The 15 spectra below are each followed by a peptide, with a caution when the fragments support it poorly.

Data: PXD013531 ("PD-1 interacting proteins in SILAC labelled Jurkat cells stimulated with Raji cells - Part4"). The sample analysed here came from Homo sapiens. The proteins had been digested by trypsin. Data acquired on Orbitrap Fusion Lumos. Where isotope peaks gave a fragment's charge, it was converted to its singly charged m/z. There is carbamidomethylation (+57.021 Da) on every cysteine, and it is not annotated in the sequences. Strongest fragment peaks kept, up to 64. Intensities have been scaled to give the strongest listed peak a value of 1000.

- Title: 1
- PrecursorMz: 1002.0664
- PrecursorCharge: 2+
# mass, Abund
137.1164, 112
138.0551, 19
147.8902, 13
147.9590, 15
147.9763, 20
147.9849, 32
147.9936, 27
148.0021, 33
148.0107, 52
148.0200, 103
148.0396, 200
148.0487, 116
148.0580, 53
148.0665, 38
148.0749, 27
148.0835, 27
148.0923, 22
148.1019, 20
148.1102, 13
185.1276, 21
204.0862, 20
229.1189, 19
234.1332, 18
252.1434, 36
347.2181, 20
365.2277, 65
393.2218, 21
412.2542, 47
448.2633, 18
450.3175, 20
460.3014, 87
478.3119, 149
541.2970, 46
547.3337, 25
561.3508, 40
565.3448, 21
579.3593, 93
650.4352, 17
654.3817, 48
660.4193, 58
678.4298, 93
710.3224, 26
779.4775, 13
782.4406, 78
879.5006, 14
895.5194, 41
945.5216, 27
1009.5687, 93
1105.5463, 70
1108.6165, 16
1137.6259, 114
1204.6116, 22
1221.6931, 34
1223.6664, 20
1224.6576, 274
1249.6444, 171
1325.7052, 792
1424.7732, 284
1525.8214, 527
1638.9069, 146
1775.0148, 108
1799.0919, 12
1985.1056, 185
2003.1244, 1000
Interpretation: LDK[Label:13C(6)15N(2)]LTVTSQNLQLENLR[Label:13C(6)15N(4)] - very high, 99%
Mass error: +0.2 ppm | Intensity explained: 74% | Cleavages seen: 15 of 16
Ion assignments:
parent: 2003.12
y11: 1325.71
y13: 1525.82
y12: 1424.77
y10: 1224.66
b4: 478.31
y14: 1638.91
y9: 1137.63
y15: 1775.01
y8: 1009.57
b6: 678.43
b5: 579.36
b4-H2O: 460.30
y6: 782.44
b3: 365.23
b6-H2O: 660.42
y5: 654.38
y3: 412.25
y4: 541.30
y7: 895.52
b5-H2O: 561.35
int DK[Label:13C(6)15N(2)]: 252.14
b11: 1221.69
y16^2: 945.52
y1: 185.13
a4: 450.32
b3-H2O: 347.22
b2: 229.12
a6: 650.44
b10: 1108.62
y15-NH3^2: 879.50
b7: 779.48

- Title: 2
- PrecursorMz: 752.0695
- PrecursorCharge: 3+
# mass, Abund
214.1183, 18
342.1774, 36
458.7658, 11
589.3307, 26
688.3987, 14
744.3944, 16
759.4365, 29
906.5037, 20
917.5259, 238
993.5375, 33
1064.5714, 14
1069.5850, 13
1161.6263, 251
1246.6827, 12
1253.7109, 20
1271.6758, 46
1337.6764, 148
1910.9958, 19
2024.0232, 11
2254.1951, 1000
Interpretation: VLMATNR[Label:13C(6)15N(4)]PDTLDPALMR[Label:13C(6)15N(4)]PGR[Label:13C(6)15N(4)] - low, 60%
Ion assignments:
parent: 2254.20
y8: 917.53
b12: 1337.68
y17: 1911.00
b14-H2O^2: 744.39
y11: 1246.68
y18-H2O: 2024.02

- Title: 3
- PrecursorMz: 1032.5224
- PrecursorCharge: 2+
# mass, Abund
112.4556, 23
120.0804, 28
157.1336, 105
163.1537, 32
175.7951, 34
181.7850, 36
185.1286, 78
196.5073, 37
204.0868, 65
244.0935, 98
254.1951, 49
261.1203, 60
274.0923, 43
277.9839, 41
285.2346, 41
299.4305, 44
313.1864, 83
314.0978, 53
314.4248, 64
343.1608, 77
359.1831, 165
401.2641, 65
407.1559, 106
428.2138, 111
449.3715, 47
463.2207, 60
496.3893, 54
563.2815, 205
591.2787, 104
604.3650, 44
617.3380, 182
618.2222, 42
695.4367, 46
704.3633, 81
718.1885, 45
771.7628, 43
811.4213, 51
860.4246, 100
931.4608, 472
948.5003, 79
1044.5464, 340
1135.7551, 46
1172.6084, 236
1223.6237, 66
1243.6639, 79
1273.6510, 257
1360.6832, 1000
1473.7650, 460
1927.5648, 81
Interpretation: AIQDYLSTQLAQDSEFVK[Label:13C(6)15N(2)] - very high, 99%
Mass error: -0.0 ppm | Intensity explained: 73% | Cleavages seen: 13 of 17
Ion assignments:
y12: 1360.68
y8: 931.46
y13: 1473.77
y9: 1044.55
y11: 1273.65
y10: 1172.61
a5: 563.28
y5: 617.34
b4: 428.21
int QDY: 407.16
a2: 157.13
b5: 591.28
y7: 860.42
int QD: 244.09
b3: 313.19
b6: 704.36
b2: 185.13
y3: 401.26
int SEFV: 463.22
y2: 254.20
immonium F: 120.08

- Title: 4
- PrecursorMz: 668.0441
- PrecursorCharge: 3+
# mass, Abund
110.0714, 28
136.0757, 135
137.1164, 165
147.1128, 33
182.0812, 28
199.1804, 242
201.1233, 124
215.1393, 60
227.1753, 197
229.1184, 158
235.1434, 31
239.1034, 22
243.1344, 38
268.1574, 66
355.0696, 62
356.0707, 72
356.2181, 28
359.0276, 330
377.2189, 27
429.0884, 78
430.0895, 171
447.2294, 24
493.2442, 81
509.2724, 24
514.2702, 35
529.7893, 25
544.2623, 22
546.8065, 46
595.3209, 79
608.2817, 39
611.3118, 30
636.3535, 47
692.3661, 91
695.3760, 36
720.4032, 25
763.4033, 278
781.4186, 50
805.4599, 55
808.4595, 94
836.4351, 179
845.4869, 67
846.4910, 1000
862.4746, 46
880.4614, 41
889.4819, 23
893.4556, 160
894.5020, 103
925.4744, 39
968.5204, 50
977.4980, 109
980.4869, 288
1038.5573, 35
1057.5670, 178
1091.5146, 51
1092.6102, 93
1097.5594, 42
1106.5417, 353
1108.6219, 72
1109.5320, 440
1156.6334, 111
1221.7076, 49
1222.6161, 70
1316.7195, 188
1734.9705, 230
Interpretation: MK[Label:13C(6)15N(2)]PLM[Oxidation]GVIYVPLTDK[Label:13C(6)15N(2)]EK[Label:13C(6)15N(2)] - high, 90%
Mass error: -0.0 ppm | Intensity explained: 36% | Cleavages seen: 6 of 16
Ion assignments:
y7: 846.49
b7-H2O: 763.40
y15: 1734.97
b9: 1057.57
y1-H2O: 137.12
immonium Y: 136.08
b10: 1156.63
b8: 894.50
int PLTDK[Label:13C(6)15N(2)]E: 692.37
y9: 1108.62
b2: 268.16
b7: 781.42
y10: 1221.71
y5: 636.35
int PLM[Oxidation]GV: 514.27

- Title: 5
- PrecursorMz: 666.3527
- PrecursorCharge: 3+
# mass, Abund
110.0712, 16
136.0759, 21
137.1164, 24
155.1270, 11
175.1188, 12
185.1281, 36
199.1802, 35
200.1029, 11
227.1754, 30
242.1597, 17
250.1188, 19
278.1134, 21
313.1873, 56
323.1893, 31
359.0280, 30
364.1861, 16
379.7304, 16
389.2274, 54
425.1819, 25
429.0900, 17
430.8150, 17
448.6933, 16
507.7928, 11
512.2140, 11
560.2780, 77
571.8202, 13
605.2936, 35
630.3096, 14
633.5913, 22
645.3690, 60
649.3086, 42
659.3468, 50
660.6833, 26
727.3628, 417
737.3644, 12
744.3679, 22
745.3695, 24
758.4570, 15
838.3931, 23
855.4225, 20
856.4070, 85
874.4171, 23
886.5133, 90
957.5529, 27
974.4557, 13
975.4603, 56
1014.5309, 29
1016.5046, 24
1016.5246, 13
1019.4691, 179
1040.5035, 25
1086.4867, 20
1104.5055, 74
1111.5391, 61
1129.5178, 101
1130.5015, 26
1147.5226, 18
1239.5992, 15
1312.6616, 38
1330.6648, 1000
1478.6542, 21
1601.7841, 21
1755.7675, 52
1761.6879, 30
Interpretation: R[Label:13C(6)15N(4)]EIVHIQAGQCGNQIGAK[Label:13C(6)15N(2)] - low, 45%; else R[Label:13C(6)15N(4)]EIVHLQAGQCGNQIGAK[Label:13C(6)15N(2)] - low, 45%
I/L variants: identical fragment masses.
Ion assignments (first sequence):
b7: 886.51
y11: 1111.54
b5: 645.37
b5^2: 323.19
b8: 957.55
parent-NH3^3: 660.68
y10: 1040.50
y14^2: 745.37
y1-H2O: 137.12
y8-NH3: 838.39
b14: 1601.78
y8: 855.42
b6^2: 379.73
immonium H: 110.07
y12: 1239.60
b6: 758.46
b10^2: 571.82
b13^2: 737.36
b9^2: 507.79
y1: 155.13

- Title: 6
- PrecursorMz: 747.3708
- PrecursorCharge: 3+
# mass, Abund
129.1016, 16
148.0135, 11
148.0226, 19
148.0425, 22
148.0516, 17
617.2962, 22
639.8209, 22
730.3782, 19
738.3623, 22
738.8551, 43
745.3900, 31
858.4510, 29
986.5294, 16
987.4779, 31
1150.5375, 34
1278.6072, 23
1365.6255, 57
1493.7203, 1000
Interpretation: YETELNLRM[Oxidation]SVEADINGLR at M+1 - very low, 35%
Ion assignments:
y13^2: 745.39
y9: 986.53

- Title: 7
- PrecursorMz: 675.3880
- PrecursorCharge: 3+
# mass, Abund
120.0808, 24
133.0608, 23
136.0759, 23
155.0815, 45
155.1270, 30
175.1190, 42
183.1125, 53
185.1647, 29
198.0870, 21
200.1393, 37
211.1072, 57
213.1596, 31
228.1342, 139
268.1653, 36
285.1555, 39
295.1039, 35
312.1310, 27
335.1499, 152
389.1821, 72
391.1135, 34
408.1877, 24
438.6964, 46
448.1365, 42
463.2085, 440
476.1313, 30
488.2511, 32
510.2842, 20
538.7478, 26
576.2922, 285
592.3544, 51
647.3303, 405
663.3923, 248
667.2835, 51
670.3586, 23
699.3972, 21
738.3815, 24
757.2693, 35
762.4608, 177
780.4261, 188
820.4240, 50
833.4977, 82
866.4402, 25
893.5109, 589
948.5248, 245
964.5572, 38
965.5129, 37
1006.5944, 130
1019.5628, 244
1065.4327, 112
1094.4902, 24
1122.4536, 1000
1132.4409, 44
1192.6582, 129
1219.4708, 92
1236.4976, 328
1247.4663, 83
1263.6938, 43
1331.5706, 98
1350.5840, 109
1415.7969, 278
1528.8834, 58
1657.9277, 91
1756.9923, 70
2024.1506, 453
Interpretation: unassigned

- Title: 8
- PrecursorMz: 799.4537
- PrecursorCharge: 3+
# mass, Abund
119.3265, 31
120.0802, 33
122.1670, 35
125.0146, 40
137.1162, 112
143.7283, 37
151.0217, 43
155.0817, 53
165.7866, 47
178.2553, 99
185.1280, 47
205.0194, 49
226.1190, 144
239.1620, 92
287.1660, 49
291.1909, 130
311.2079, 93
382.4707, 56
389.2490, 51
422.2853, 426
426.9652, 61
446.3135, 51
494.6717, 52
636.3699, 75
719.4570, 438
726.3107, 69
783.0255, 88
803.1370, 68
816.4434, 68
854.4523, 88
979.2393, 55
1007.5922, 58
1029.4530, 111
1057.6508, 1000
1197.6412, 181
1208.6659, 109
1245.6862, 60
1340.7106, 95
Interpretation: QILLGPNTGLSGGMPGALPSLPGK[Label:13C(6)15N(2)]I - low, 60%
Ion assignments:
y11: 1057.65
y7: 719.46
y4: 422.29
int PGA: 226.12
int PGK[Label:13C(6)15N(2)]: 291.19
b13: 1208.67
b10: 1007.59
int GP: 155.08
int AL: 185.13

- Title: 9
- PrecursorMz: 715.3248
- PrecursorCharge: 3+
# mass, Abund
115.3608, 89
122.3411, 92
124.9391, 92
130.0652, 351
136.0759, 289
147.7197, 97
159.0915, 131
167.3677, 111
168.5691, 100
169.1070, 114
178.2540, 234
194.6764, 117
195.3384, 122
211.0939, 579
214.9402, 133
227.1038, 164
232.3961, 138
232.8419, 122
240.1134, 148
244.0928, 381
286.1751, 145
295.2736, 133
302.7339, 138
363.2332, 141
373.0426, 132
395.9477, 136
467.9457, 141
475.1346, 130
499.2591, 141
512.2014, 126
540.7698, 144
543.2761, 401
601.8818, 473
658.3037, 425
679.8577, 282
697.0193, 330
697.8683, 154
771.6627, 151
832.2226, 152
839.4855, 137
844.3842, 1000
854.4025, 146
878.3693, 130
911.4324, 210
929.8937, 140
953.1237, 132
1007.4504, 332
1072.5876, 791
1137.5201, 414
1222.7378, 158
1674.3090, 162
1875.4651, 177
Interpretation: APWIEQEGPEYWDQETR[Label:13C(6)15N(4)] - high, 90%
Mass error: +0.2 ppm | Intensity explained: 31% | Cleavages seen: 7 of 16
Ion assignments:
y6: 844.38
y5: 658.30
b10: 1137.52
y4: 543.28
y7: 1007.45
immonium Y: 136.08
b8: 911.43
b7: 854.40
y2: 286.18
immonium W: 159.09

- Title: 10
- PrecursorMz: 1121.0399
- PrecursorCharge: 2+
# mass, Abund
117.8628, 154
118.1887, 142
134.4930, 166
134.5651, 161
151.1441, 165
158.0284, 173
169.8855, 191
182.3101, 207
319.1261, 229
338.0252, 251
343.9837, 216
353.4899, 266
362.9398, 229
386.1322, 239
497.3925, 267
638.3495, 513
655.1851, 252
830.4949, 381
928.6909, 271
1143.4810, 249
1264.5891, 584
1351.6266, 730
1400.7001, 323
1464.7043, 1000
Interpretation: DLYANTVLSGGTTM[Oxidation]YPGIADR[Label:13C(6)15N(4)] - low, 60%
Ion assignments:
y14: 1464.70
y13: 1351.63
y12: 1264.59
y6: 638.35
y14-CH4SO: 1400.70

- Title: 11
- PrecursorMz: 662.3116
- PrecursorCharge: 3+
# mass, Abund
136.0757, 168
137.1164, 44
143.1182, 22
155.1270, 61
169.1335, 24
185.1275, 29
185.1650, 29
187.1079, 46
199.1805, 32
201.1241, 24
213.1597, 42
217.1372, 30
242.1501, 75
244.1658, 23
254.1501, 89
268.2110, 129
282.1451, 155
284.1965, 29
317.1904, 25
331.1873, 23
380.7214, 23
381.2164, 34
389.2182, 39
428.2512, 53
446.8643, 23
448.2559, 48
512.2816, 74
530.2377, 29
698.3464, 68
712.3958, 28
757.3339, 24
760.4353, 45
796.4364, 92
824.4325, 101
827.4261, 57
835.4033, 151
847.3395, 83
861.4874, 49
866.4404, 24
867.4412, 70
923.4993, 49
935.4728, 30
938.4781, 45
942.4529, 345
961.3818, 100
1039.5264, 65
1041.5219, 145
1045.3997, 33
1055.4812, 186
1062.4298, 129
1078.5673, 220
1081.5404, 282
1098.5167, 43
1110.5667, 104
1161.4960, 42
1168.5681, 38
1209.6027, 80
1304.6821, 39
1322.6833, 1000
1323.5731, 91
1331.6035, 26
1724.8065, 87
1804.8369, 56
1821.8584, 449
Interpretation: YPIEHGIITNW[Oxidation]DDMEK[Label:13C(6)15N(2)] - low, 55%; else YPIEHGIITNWDDM[Oxidation]EK[Label:13C(6)15N(2)] - very low, 25%
The doubt is over which residue is modified.
Ion assignments (first sequence):
y15: 1821.86
immonium Y: 136.08
y8: 1062.43
y7: 961.38
y14: 1724.81
y6: 847.34
y1: 155.13
y15-NH3: 1804.84
b8: 923.50
y1-H2O: 137.12
y8-NH3: 1045.40
y4: 530.24
int GII: 284.20

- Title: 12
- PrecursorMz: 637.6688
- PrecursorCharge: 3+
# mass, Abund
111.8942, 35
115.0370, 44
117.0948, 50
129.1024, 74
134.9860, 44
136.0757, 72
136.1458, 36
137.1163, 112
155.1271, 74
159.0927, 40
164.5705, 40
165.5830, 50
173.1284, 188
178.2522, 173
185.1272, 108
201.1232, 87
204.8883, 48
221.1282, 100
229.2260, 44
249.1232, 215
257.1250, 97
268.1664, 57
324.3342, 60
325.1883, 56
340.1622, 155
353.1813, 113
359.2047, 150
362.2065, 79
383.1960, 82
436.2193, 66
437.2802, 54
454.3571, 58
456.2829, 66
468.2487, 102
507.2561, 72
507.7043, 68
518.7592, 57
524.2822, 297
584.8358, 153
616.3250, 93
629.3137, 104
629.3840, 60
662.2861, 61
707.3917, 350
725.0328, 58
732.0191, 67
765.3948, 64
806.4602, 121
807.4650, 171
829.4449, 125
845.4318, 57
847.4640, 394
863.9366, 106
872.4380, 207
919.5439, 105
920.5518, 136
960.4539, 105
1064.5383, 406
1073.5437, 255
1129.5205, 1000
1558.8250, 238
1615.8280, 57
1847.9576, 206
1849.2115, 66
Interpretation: R[Label:13C(6)15N(4)]ADLNQGIGEPQSPSR[Label:13C(6)15N(4)]R[Label:13C(6)15N(4)] - low, 50%
Ion assignments:
b10: 1064.54
y7: 847.46
y14: 1558.83
y7-H2O: 829.44
b3: 353.18
y1: 185.13
b16^2: 863.94
b9^2: 468.25
b2-NH3: 221.13
b7^2: 383.20
b7: 765.39
y4^2: 268.17
a3: 325.19

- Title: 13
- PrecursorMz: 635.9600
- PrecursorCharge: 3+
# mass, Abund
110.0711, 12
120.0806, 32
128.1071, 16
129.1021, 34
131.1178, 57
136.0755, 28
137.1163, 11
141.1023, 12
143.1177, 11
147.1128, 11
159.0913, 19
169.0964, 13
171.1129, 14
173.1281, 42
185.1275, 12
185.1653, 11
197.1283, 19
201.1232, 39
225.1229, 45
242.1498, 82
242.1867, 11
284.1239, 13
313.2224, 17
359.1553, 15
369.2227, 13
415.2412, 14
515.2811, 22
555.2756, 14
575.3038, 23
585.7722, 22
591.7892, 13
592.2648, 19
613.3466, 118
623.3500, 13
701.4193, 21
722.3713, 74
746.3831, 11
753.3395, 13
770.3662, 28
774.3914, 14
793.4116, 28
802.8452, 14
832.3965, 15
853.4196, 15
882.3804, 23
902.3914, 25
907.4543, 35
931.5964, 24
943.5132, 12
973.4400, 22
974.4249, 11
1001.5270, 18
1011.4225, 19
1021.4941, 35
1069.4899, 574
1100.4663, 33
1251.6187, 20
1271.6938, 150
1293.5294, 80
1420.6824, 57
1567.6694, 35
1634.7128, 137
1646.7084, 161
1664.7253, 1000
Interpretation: no confident match

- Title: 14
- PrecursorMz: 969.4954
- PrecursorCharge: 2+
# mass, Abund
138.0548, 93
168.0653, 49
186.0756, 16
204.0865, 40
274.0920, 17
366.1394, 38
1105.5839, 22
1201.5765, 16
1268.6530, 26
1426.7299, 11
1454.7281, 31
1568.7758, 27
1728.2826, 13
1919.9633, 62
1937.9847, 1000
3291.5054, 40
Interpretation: AVTELGR[Label:13C(6)15N(4)]PAAEYWNSQK[Label:13C(6)15N(2)] - high, 90%
Mass error: +0.0 ppm | Intensity explained: 75% | Cleavages seen: 5 of 16
Ion assignments:
parent: 1937.98
b13: 1454.73
b14: 1568.78
b12: 1268.65
b11: 1105.58
y10: 1201.58
a13: 1426.73

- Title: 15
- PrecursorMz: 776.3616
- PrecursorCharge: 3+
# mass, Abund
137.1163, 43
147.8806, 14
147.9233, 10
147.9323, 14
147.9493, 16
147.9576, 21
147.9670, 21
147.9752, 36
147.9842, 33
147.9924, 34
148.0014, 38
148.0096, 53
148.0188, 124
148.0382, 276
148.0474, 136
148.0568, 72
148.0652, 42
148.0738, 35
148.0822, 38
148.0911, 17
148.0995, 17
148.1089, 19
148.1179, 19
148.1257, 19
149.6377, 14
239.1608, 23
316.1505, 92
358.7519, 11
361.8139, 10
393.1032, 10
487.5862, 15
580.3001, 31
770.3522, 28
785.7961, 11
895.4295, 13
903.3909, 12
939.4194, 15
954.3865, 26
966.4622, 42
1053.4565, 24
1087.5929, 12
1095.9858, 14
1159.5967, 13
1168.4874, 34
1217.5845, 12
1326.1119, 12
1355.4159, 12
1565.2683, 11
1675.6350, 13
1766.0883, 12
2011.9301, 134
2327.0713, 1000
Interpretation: K[Label:13C(6)15N(2)]GAGDGSDEEVDGK[Label:13C(6)15N(2)]ADGAEAK[Label:13C(6)15N(2)]PAE - high, 90%
Mass error: +0.3 ppm | Intensity explained: 52% | Cleavages seen: 7 of 23
Ion assignments:
parent: 2327.07
b21: 2011.93
y3: 316.15
y10: 966.46
b12: 1168.49
y12^2: 580.30
parent-H2O^3: 770.35
b10: 954.39
b11: 1053.46
y23^2: 1095.99
y9: 895.43
y12: 1159.60